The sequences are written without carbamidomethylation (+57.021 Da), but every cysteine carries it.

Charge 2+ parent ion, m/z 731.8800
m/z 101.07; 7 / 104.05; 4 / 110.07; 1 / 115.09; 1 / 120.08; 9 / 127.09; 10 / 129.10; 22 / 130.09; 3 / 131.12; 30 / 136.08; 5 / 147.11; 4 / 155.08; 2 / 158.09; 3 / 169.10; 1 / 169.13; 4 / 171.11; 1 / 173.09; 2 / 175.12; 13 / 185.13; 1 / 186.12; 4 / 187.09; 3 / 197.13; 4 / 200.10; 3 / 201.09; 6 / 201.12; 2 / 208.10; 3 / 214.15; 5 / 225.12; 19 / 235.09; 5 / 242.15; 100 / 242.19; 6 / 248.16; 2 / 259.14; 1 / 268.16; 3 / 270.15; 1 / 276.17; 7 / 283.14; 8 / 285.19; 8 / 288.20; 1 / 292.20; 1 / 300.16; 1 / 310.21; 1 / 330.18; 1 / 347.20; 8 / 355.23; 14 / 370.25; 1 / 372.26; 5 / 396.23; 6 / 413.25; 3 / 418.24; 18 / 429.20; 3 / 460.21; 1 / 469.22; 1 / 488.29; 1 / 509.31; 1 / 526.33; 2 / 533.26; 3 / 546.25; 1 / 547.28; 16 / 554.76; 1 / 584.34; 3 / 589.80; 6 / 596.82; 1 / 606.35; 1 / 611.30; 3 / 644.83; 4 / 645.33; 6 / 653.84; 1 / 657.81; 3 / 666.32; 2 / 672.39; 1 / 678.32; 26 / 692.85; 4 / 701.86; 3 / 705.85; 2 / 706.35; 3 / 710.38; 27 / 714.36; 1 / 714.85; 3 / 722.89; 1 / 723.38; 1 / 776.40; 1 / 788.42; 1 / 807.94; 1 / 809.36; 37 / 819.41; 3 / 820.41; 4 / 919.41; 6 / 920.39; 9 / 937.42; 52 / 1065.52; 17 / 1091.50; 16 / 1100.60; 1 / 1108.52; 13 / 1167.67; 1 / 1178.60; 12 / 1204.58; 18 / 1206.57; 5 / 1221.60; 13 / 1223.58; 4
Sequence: LQIK[+43.0058]QMMEAATR
P(correct): 0.98
Also possible: none
Calculated mass: 1461.7432 Da | Precursor mass error: +1.5 ppm | Bonds covered: 10 of 11 | Observed mass: 1461.745 Da | Order not shown by the fragments: L1-Q2
Fragment assignments: 175.12 y1 +R | 276.17 y2 +T | 347.20 y3 +A | 418.24 y4 +A | 547.28 y5 +E | 678.32 y6 +M | 809.36 y7 +M | 937.42 y8 +Q | 469.22 y8++ | 1108.52 y9 +K[+43.0058] | 554.76 y9++ | 1221.60 y10 +I | 242.15 b2 +LQ | 355.23 b3 +I | 526.33 b4 +K[+43.0058] | 644.83 b11++ | 158.09 y1-NH3 | 259.14 y2-NH3 | 330.18 y3-NH3 | 919.41 y8-H2O | 920.39 y8-NH3 | 460.21 y8-H2O++ | 1091.50 y9-NH3 | 546.25 y9-NH3++ | 1204.58 y10-NH3 | 225.12 b2-NH3 | 509.31 b4-NH3 | 214.15 a2 | 155.08 internal AT-H2O | 173.09 internal AT | 201.09 internal EA | 285.19 internal IK[+43.0058] | 101.07 imm. Q | 104.05 imm. M | 645.33 b11++ isotope

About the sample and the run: The sample was obtained from Homo sapiens. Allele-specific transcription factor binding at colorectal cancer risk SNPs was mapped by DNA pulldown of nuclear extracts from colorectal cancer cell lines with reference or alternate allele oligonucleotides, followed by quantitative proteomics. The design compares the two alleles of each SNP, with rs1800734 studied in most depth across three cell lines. Conditions of this sample: strain: LoVo. The proteins underwent trypsin digestion. Peptides were fragmented with HCD.